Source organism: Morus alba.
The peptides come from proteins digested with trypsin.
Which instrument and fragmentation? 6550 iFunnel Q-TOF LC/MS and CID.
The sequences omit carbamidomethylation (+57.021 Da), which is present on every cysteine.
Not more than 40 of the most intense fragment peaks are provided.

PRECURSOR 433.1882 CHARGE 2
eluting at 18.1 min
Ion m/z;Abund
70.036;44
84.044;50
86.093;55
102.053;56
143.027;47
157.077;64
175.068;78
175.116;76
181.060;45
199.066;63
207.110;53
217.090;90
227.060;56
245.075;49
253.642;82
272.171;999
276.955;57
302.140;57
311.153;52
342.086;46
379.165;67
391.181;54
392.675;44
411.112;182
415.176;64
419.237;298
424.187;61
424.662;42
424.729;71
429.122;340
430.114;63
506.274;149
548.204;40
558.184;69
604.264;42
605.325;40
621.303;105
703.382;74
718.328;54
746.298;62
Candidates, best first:
1. EDDSFPR (95%)
Modified residues: none | Molecular formula: C36H52N10O15 | Calculated monoisotopic mass: 864.3614 Da | Mass error: +0.6 ppm | Bonds covered: 5 of 6 | Neutral mass: 864.362 Da
Annotation: y1+ (175.116) | y2+ (272.171) | y3+ (419.237) | y4+ (506.274) | y4++ (253.642) | y5+ (621.303) | y5++ (311.153) | b2+ (245.075) | y5-NH3+ (604.264) | y6-H2O+ (718.328) | b4-H2O+ (429.122) | p-H2O++ (424.187) | imm(E-H2O) (84.044)